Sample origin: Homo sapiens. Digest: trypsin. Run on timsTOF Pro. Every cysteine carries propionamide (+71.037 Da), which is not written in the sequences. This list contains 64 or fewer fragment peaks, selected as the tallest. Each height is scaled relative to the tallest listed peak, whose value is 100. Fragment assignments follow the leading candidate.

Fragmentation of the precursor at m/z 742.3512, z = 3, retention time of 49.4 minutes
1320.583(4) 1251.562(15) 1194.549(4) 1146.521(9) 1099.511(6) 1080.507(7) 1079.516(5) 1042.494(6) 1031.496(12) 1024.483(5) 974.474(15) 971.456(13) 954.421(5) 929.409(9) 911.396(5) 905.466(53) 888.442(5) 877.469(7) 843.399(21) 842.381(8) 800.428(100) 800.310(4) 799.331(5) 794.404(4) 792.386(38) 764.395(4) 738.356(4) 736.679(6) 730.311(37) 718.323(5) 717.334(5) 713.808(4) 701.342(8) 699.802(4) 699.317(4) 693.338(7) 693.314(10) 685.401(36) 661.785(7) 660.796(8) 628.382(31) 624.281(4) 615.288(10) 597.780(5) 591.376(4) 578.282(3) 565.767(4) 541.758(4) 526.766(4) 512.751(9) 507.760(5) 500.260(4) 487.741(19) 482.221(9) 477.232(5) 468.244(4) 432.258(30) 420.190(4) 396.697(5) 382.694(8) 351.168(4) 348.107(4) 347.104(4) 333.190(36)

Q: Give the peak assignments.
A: 333.190 (y3); 347.104 (internal CDG); 396.697 (b7^2+); 432.258 (y4); 482.221 (b4); 487.741 (y9^2+); 597.780 (b10^2+); 628.382 (y6); 660.796 (y12^2+); 685.401 (y7); 693.314 (b6); 717.334 (y13^2+); 736.679 (prec-17^3+); 764.395 (a7); 792.386 (b7); 799.331 (b14^2+); 800.428 (y8); 877.469 (a8); 888.442 (b8-17); 905.466 (b8); 974.474 (y9); 1031.496 (y10); 1079.516 (b9); 1146.521 (y11); 1194.549 (b10); 1251.562 (b11); 1320.583 (y12)

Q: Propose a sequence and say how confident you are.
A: {"NMVHPNVICDGCN(deam)GPVVGTR": "99%"}

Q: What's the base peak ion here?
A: The signal at m/z 800.428 is annotated y8: the last 8 residues (NGPVVGTR), charge 1+.

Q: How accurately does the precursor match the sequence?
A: We calculate m/z 742.3469, so the error is +5.9 ppm.

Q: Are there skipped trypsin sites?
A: Count: 0.